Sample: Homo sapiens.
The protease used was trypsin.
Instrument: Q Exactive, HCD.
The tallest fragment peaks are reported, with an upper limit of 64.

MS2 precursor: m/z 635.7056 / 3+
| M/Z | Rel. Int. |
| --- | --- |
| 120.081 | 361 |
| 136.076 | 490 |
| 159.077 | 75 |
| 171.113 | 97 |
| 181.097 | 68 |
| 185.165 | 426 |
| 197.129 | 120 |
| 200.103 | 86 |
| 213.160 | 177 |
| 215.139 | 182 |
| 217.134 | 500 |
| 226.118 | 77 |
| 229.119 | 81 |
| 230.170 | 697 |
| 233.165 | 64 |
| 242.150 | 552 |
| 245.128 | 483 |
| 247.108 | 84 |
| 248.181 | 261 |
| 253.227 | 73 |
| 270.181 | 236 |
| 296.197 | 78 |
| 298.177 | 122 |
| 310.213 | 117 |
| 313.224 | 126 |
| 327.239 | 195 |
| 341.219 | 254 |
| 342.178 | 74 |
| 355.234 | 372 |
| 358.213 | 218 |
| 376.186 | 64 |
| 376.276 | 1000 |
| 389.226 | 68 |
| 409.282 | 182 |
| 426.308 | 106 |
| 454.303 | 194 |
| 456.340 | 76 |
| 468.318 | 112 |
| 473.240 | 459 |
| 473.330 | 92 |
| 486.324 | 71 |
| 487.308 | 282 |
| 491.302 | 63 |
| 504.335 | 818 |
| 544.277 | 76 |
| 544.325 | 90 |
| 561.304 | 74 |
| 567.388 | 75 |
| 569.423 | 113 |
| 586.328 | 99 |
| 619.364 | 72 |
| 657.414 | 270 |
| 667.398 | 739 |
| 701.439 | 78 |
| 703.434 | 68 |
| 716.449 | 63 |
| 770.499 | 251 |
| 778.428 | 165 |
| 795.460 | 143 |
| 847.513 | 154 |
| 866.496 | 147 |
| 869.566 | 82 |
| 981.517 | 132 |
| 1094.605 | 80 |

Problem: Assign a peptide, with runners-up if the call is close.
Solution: VLGALLPFLDAQYQK[+229.1629]
Confidence in the match: 0.99

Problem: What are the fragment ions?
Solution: y1 at 376.276; y2 at 504.335; y3 at 667.398; y4 at 795.460; y5 at 866.496; y6 at 981.517; y7 at 1094.605; b2 at 213.160; b3 at 270.181; b4 at 341.219; b5 at 454.303; b6 at 567.388; y2-H2O at 486.324; y2-NH3 at 487.308; y4-NH3 at 778.428; a2 at 185.165; a4 at 313.224; a5 at 426.308; int(LG) at 171.113; int(AQ) at 200.103; int(PF-CO) at 217.134; int(LD) at 229.119; int(LGA) at 242.150; int(PF) at 245.128; int(LGAL) at 355.234; int(LPF) at 358.213; int(FLD) at 376.186; int(PFLD) at 473.240; int(PFLDA) at 544.277; immonium F at 120.081; immonium Y at 136.076; whole tag at 230.170

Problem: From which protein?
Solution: E3 ubiquitin-protein ligase RNF213 (RNF213, Q63HN8), residues 2035 to 2049.